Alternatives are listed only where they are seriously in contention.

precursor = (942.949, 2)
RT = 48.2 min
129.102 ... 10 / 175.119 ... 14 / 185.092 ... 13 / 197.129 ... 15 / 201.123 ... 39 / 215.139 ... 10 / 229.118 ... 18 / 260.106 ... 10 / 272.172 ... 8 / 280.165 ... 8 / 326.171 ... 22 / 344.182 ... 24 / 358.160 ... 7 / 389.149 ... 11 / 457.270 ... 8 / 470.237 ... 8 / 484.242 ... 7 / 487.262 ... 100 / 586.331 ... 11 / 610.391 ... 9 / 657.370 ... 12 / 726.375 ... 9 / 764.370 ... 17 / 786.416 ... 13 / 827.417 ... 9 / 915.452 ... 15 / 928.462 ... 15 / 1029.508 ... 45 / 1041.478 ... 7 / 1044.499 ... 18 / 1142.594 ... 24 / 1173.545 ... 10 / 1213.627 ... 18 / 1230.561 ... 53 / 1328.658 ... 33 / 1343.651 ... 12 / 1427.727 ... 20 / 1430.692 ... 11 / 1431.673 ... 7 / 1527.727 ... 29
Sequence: DLEPSLGEEEEAVPQSR
Confidence: firm, 99%
Not ruled out: n/a
Modifications: none
Chemical formula: C78H125N21O33
Calculated monoisotopic mass: 1883.8749 Da
Backbone bonds with an ion: 13 of 16
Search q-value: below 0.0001
Protein: Neurocan (NCAN, G1U0U6)
Location: 265-281
Organism: Oryctolagus cuniculus
Precursor neutral mass: 1883.883 Da
Residues whose order the peaks leave open: D1-L2, P14-S16
Interpreted peaks:
| m/z | ion |
|---|---|
| 175.119 | y1 |
| 487.262 | y4 |
| 586.331 | y5 |
| 657.370 | y6 |
| 786.416 | y7 |
| 915.452 | y8 |
| 1044.499 | y9 |
| 1173.545 | y10 |
| 1230.561 | y11 |
| 1343.651 | y12 |
| 1430.692 | y13 |
| 1527.727 | y14 |
| 764.370 | y14^2 |
| 229.118 | b2 |
| 358.160 | b3 |
| 470.237 | y4-17 |
| 201.123 | a2 |
| 185.092 | PS internal |
| 197.129 | VP internal |
| 484.242 | PSLGE internal |
Likely also present: ITEIVDAITTTAQSHQR [z=2] - b2 215.139, b3 344.182, b4 457.270, y7 827.417, y8 928.462, y9 1029.508, y10 1142.594, y11 1213.627, y12 1328.658, y13 1427.727

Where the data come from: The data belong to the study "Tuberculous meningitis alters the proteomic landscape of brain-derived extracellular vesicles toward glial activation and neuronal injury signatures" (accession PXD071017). The sample derives from Oryctolagus cuniculus. Recorded for this sample: material: brain-derived extracellular vesicles. Cleavage enzyme: trypsin. Tandem mass spectra were obtained on Orbitrap Exploris 240.